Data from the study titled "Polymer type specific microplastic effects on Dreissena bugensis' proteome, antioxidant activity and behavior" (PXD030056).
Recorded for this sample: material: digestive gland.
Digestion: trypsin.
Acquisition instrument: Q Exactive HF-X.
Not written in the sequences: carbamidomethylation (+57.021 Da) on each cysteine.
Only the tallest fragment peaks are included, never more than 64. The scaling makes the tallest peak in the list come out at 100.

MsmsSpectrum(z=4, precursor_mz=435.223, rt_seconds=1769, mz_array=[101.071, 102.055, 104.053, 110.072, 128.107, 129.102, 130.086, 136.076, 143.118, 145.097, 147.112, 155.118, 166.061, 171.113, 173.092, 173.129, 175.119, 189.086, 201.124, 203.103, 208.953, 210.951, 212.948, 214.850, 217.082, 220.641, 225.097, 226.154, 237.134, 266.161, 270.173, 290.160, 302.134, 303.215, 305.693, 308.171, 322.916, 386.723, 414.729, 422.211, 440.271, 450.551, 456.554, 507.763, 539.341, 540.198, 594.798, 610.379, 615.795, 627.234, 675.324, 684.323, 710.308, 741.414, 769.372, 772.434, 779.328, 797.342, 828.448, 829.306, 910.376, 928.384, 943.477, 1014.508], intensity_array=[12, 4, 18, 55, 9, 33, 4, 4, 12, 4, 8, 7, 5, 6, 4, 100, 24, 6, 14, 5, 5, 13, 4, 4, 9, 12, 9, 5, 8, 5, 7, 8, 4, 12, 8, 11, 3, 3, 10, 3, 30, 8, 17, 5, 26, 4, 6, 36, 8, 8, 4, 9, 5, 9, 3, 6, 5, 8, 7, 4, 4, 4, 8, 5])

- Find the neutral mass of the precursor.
  1736.863 Da. Working: subtract the proton mass 1.00728 from the m/z, then multiply by 4.

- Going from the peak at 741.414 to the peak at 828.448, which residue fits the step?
  The gap comes to 87.034. The residue that fits is serine (S), residue mass 87.032.

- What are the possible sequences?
  TVAVHSEADSMAVHKR (0.99)

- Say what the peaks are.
  y1 at 175.119; y2 at 303.215; y3 at 440.271; y3^2+ at 220.641; y4 at 539.341; y4^2+ at 270.173; y5 at 610.379; y5^2+ at 305.693; y6 at 741.414; y7 at 828.448; y7^2+ at 414.729; y8 at 943.477; y9 at 1014.508; y9^2+ at 507.763; y11^2+ at 615.795; y12^2+ at 684.323; y12^3+ at 456.554; y14^2+ at 769.372; b2 at 201.124; y12-H2O^2+ at 675.324; a2 at 173.129; int. VA-CO at 143.118; int. VA at 171.113; int. SE-CO at 189.086; int. SE at 217.082; int. HS at 225.097; int. VH at 237.134; int. HK at 266.161; int. AVH at 308.171; E immonium at 102.055; M immonium at 104.053; H immonium at 110.072